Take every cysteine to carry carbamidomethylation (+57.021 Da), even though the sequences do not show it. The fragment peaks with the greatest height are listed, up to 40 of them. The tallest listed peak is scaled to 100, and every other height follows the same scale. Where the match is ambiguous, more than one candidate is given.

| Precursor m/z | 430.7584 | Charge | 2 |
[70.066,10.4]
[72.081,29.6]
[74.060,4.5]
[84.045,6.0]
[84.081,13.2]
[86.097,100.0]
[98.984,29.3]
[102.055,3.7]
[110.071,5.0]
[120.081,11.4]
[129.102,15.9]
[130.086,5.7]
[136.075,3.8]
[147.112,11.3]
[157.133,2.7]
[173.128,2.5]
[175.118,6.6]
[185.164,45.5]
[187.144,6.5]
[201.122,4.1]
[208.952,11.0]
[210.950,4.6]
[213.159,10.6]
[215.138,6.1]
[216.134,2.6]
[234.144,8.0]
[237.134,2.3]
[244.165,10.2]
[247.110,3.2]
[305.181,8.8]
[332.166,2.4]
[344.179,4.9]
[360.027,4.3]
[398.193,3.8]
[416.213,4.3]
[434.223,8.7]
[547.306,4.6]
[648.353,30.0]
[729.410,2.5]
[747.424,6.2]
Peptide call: IVTIEASK [very strong]
Chemical formula: C38H69N9O13
Precursor mass error: +0.9 ppm
Bonds covered: 7 of 7
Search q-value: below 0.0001
From protein: Cell cycle checkpoint protein RAD17 (Rad17, Q6NXW6)
Location: 301-308
Assignments: 72.081 is immonium V | 74.060 is immonium T | 84.045 is immonium E-H2O | 84.081 is immonium K-NH3 | 86.097 is immonium L/I | 102.055 is immonium E | 129.102 is y1-H2O | 130.086 is y1-NH3 | 147.112 is y1 | 173.128 is internal-VT-CO | 185.164 is a2 | 187.144 is internal-TI-CO | 201.122 is internal-VT | 213.159 is b2 | 215.138 is internal-TI | 216.134 is y2-H2O | 234.144 is y2 | 305.181 is y3 | 344.179 is internal-TIE | 416.213 is y4-H2O | 434.223 is y4 | 547.306 is y5 | 648.353 is y6 | 729.410 is y7-H2O | 747.424 is y7

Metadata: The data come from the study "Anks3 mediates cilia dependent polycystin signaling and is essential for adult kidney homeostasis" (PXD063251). Taxonomy: Mus musculus. Sample details: strain: Pkd1 flox/flox; Pax8rtTA; TetOCre; material: primary kidney cell culture; extract: anti-Anks3 immunoprecipitate, 75 kDa gel band. Peptides were generated by digestion with trypsin. The mass spectrometer used for acquisition was Q Exactive Plus.